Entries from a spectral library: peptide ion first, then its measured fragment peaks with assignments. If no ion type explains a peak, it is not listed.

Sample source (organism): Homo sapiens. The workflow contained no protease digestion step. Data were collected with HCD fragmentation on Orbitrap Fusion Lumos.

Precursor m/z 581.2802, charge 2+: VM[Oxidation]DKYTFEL
120.0808 = 999 = Imm-F,
132.1020 = 648 = y1,
136.0756 = 478 = Imm-Y,
243.1339 = 759 = y2-H2O,
247.1108 = 169 = b2,
362.1371 = 130 = b3,
442.2050 = 150 = b7-H2O²⁺,
515.7343 = 122 = b8²⁺,
653.2939 = 111 = b5,
736.3356 = 137 = b6-H2O,
754.3407 = 272 = b6,
837.4164 = 195 = b7-CH4SO,
901.4049 = 275 = b7,
915.4460 = 255 = y7,
966.4540 = 106 = b8-CH4SO,
1030.4579 = 174 = b8,
1062.4817 = 135 = y8
How sure: very strong, 99%

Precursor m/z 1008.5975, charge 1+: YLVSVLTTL
136.0753 = 295 = Imm-Y,
215.1399 = 153 = y2-H2O,
233.1500 = 87 = y2,
249.1596 = 386 = a2,
277.1543 = 618 = b2,
282.1806 = 122 = internal LVS-H2O,
300.1921 = 190 = internal LVS,
334.1963 = 98 = y3,
376.2231 = 272 = b3,
445.2443 = 999 = b4-H2O,
463.2545 = 360 = b4,
534.3274 = 108 = a5,
544.3127 = 281 = b5-H2O,
562.3257 = 117 = b5,
657.3986 = 102 = b6-H2O
How sure: very strong, 99%

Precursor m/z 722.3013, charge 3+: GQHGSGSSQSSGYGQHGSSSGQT
120.0655 = 669 = y1,
136.0752 = 250 = Imm-Y,
186.0869 = 363 = b2,
230.1129 = 284 = y2-H2O,
231.0969 = 410 = y2-NH3,
288.1188 = 305 = y3-NH3,
323.1456 = 537 = b3,
413.6744 = 231 = b9²⁺,
457.1924 = 202 = b10²⁺,
467.2002 = 239 = b5,
611.2512 = 266 = b7,
680.2754 = 223 = b8-H2O,
698.2818 = 231 = b8,
716.2975 = 185 = p-H2O³⁺,
716.6284 = 373 = p-NH3³⁺,
760.3284 = 170 = y8,
800.3360 = 175 = b17²⁺,
826.3384 = 655 = b9,
835.3432 = 235 = b18-NH3²⁺,
843.8498 = 169 = b18²⁺,
844.3453 = 281 = b18²⁺ isotope,
878.8578 = 273 = b19-NH3²⁺,
887.3611 = 299 = b19²⁺,
895.3607 = 203 = b10-H2O,
913.3665 = 593 = b10,
921.8723 = 467 = y20²⁺,
928.3802 = 222 = y10-NH3,
930.8780 = 200 = b20²⁺,
945.4037 = 395 = y10,
950.8873 = 447 = b21-NH3²⁺,
959.3873 = 425 = b21²⁺,
1014.9091 = 353 = b22-NH3²⁺,
1023.4193 = 712 = b22²⁺,
1023.9180 = 999 = b22²⁺ isotope,
1057.4310 = 400 = b12,
1148.4656 = 227 = y12-NH3,
1220.4813 = 590 = b13,
1252.5110 = 253 = y13
How sure: very strong, 99%

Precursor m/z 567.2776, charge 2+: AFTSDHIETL
110.0715 = 234 = Imm-H,
120.0808 = 999 = Imm-F,
132.1020 = 311 = y1,
191.1180 = 785 = a2,
215.1393 = 244 = y2-H2O,
219.1130 = 326 = b2,
233.1497 = 306 = y2,
441.1731 = 174 = internal TSDH,
641.2674 = 89 = b6-H2O,
659.2784 = 151 = b6,
772.3651 = 109 = b7,
901.4042 = 161 = b8,
915.4421 = 499 = y8,
984.4453 = 84 = b9-H2O,
1002.4544 = 118 = b9
How sure: very strong, 99%

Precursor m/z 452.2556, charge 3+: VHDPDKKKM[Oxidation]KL
110.0714 = 702 = Imm-H,
132.1022 = 99 = y1,
209.1401 = 120 = a2,
237.1346 = 728 = b2,
260.1960 = 138 = y2,
352.1609 = 941 = b3,
364.2633 = 334 = y6-CH4SO²⁺,
396.2616 = 690 = y6²⁺,
419.2318 = 999 = y10³⁺,
430.9225 = 242 = p-CH4SO³⁺,
470.3027 = 647 = y8-CH4SO²⁺,
493.2959 = 194 = y8-H2O²⁺,
502.3021 = 954 = y8²⁺,
535.3290 = 187 = y4,
559.8181 = 300 = y9²⁺,
560.3171 = 394 = y9²⁺ isotope,
564.2446 = 277 = b5,
628.3478 = 380 = y10²⁺
How sure: very strong, 99%